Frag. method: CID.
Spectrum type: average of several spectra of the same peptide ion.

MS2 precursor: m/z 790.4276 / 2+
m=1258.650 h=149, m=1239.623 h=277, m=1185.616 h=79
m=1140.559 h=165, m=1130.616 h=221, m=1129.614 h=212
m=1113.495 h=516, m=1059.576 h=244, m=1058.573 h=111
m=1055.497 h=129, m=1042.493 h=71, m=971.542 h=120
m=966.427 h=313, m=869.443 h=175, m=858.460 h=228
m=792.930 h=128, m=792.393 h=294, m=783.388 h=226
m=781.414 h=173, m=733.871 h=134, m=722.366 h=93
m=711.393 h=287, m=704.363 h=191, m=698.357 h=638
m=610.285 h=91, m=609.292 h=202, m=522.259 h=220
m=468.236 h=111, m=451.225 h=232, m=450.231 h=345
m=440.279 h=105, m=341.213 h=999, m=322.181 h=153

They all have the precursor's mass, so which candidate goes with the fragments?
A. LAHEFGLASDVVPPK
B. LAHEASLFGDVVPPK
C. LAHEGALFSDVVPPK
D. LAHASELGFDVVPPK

LAHEASLFGDVVPPK, labeled B. Tally of matched b and y ions: 10 for A, 18 for B, 10 for C and 12 for D.

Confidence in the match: 99%
Ion assignments:
341.213	y3 +PPK
440.279	y4 +V
711.393	y7 +GDV
858.460	y8 +F
971.542	y9 +L
1058.573	y10 +S
1129.614	y11 +A
1258.650	y12 +E
698.357	y13++ +H
733.871	y14++ +A
322.181	b3 +LAH
451.225	b4 +E
522.259	b5 +A
609.292	b6 +S
722.366	b7 +L
869.443	b8 +F
1140.559	b11 +GDV
1239.623	b12 +V
704.363	b7-H2O
781.414	parent-H2O++
610.285	b6 M+1
1130.616	y11 M+1